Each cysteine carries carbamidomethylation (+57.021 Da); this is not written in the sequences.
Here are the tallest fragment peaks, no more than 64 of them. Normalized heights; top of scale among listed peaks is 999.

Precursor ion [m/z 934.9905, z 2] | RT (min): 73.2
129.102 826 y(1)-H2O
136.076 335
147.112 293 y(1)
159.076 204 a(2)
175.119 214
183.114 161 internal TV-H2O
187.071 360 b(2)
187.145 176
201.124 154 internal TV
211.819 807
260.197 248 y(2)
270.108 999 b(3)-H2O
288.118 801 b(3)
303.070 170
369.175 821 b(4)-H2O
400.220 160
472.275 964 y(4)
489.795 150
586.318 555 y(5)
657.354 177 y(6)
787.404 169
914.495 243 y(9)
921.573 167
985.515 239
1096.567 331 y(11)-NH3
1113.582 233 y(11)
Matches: {"GETVVNGVQAGSLANPDLK": 0.99}
Modified residues: none | Calculated monoisotopic mass: 1867.9640 Da | Bonds covered: 9 of 18 | Observed mass: 1867.966 Da | Order taken from the database: G1-E2, V4-V8, Q9-A10, G11-L13, P16-D17

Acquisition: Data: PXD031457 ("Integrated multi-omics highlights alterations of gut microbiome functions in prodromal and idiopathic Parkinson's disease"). The sample: organism: human gut metagenome; material: feces. enzyme=trypsin. Data acquired on Q Exactive HF.